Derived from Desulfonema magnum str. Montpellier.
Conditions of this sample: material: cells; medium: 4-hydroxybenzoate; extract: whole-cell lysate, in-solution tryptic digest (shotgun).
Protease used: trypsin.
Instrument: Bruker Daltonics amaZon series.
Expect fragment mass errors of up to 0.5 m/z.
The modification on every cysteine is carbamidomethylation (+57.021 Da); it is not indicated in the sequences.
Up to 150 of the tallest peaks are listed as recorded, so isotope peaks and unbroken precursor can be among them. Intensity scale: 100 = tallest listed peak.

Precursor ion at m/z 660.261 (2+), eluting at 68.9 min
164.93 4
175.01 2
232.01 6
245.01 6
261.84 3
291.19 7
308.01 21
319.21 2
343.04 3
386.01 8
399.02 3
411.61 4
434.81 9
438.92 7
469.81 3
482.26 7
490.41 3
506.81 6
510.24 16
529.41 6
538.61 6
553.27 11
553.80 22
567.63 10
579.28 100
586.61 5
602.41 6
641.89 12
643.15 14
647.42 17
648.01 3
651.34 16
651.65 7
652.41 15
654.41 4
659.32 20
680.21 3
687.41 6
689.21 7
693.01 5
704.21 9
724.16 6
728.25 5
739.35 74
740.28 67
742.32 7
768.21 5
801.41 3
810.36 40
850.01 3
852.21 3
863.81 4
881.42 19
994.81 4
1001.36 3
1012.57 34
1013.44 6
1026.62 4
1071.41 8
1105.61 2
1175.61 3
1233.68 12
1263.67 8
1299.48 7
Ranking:
  FCMAACPYGSR (confidence 99%)
PTMs: only the fixed ones
Formula: C55H82N16O16S3
Calculated mass: 1318.5257 Da
From protein: Redox complex linked to DsrAB, iron-sulfur binding subunit (dsrO, A0A975GKP3)
Protein positions: 174-184
Ion assignments: y1 (175.01) | b2 (308.01) | y3 (319.21) | y9++ (506.81) | b4 (510.24) | a5 (553.27) | y5 (579.28) | precursor-H2O++ (651.34) | y6 (739.35) | y7 (810.36) | y8 (881.42) | b8 (1001.36) | y9 (1012.57) | y9 iso1 (1013.44)